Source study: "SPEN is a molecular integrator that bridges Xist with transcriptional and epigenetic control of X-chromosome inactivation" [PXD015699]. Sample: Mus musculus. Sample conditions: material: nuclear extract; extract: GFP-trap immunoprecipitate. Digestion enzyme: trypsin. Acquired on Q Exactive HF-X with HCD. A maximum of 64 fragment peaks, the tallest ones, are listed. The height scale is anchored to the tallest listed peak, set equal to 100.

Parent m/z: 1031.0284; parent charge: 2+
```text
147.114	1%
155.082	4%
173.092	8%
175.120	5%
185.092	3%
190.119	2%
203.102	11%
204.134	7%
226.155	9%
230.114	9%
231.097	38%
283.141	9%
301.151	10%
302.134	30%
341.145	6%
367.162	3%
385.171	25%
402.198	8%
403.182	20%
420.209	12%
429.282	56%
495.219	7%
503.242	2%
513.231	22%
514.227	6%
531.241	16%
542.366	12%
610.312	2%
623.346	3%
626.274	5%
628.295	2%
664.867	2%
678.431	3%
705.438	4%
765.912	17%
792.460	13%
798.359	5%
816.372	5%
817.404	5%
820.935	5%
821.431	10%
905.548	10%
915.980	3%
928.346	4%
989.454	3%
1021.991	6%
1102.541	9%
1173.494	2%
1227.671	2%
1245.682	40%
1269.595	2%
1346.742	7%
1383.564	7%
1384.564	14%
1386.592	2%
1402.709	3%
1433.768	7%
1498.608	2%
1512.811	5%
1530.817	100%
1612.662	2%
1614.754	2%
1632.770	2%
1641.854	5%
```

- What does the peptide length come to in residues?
  Peptide length = 19 residues.

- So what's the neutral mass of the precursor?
  M = (m/z − 1.00728) × 2 = 2060.042 Da.

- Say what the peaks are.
  147.11 (y1 +K) | 204.13 (y2 +G) | 429.28 (y4 +PK) | 542.37 (y5 +L) | 792.46 (y7 +SY) | 905.55 (y8 +I) | 1245.68 (y11 +PQD) | 623.35 (y11++) | 1346.74 (y12 +T) | 1433.77 (y13 +S) | 1530.82 (y14 +P) | 765.91 (y14++) | 915.98 (y17++ +ATQ) | 231.10 (b2 +TE) | 302.13 (b3 +A) | 403.18 (b4 +T) | 531.24 (b5 +Q) | 628.30 (b6 +P) | 816.37 (b8 +ST) | 1269.60 (b12) | 1632.77 (b15 +SYL) | 1227.67 (y11-H2O) | 664.87 (y12-H2O++) | 1512.81 (y14-H2O) | 1641.85 (y15-NH3) | 820.94 (y15-H2O++) | 821.43 (y15-NH3++) | 385.17 (b4-H2O) | 513.23 (b5-H2O) | 798.36 (b8-H2O) | 1614.75 (b15-H2O) | 203.10 (a2) | 503.24 (a5) | 155.08 (AT-H2O internal) | 173.09 (AT internal) | 185.09 (PS internal) | 226.16 (PK internal) | 230.11 (TQ internal) | 283.14 (ATQ-H2O internal) | 301.15 (ATQ internal) | 341.15 (PQD internal) | 626.27 (PSTPQD internal)

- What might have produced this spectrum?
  {"TEATQPSTPQDISYLPKGK": "99%"}

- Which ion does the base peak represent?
  The signal at m/z 1530.817 is annotated y14: the last 14 residues (PSTPQDISYLPKGK), charge 1+.

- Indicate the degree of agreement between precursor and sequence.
  We calculate m/z 1031.0286, so the error is -0.2 ppm.